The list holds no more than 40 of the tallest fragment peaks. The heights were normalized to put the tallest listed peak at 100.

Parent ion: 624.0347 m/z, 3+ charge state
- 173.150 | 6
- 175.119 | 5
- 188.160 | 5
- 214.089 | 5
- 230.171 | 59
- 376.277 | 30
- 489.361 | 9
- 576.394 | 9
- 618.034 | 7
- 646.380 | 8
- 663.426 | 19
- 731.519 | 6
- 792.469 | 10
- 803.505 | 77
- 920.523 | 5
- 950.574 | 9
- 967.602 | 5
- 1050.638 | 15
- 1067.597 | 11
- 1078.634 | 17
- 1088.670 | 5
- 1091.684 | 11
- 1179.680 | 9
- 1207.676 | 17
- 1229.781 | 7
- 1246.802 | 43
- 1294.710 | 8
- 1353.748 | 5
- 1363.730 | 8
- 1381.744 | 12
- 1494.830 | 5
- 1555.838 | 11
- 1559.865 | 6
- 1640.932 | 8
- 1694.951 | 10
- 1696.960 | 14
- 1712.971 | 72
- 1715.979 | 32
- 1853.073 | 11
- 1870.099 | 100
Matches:
  [TMT6plex]-TK[TMT6plex]DFQESSIK[TMT6plex]: near certain
Chemical formula: C75[13C]12H143N16[15N]3O25; Calculated monoisotopic mass: 1869.0816 Da; Precursor mass error: +0.4 ppm; Share of listed intensity explained: 62%; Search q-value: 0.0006; Protein: BRCA1-A complex subunit RAP80 (UIMC1, Q96RL1); Species: Homo sapiens; Order not shown by the fragments: T1-D3
Interpreted peaks: intact tag = 230.171, y1 = 376.277, y2 = 489.361, y3 = 576.394, precursor-H2O(3+) = 618.034, y4 = 663.426, y5 = 792.469, b3 = 803.505, y6 = 920.523, b4 = 950.574, a5 = 1050.638, y7 = 1067.597, b5 = 1078.634, a6 = 1179.680, b6 = 1207.676, b7 = 1294.710, a8 = 1353.748, b8-H2O = 1363.730, b8 = 1381.744, b9 = 1494.830, precursor = 1870.099

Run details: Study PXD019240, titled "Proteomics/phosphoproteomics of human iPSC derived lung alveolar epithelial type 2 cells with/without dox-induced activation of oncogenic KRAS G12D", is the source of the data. The sample material stems from Homo sapiens. Sample conditions: strain: iPSC line with NKX2-1 GFP and SFTPC tdTomato reporters; material: iPSC-derived alveolar epithelial type 2 cells; genotype: doxycycline-inducible KRAS G12D in AAVS1; extract: whole proteome; tmt mix: doxycycline vs vehicle. Proteolysis: trypsin. Instrument used: Q Exactive HF-X. Fragment peaks have been charge-reduced to 1+ wherever their charge could be determined.